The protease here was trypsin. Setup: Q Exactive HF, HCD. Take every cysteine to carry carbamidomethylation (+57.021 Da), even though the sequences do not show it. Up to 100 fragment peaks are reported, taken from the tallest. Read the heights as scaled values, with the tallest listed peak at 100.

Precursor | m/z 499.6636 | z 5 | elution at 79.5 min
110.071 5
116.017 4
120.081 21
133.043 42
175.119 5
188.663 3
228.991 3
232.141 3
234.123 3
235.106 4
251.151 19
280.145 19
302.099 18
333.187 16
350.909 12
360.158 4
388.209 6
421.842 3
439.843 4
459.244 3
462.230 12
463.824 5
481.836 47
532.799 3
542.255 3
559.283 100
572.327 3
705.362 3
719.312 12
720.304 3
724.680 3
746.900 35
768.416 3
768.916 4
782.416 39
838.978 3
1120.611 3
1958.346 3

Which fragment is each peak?
ion	m/z
y1	175.12
y2	232.14
y3	333.19
y4	462.23
y5	559.28
y5^2	280.15
y6	719.31
y6^2	360.16
b2	251.15
b3	388.21
b4	459.24
b5	572.33
b9^2	532.80
b13^2	746.90
b14^2	782.42
y5-17	542.26
imm(H)	110.07
imm(C(cam))	133.04

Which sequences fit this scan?
LHHALLELHLEEGALVCPETGR
Confidence: very strong
Runners-up: nothing close

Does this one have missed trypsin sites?
No site was missed.

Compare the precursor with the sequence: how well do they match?
+0.7 ppm, based on a calculated m/z of 499.6632.

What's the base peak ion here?
m/z 559.283 is due to y5, that is, the last 5 residues (PETGR), charge 1+.

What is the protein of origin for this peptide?
Multifunctional methyltransferase subunit TRM112 homolog A (TRM112A, Q8LFJ5), residues 85 to 106.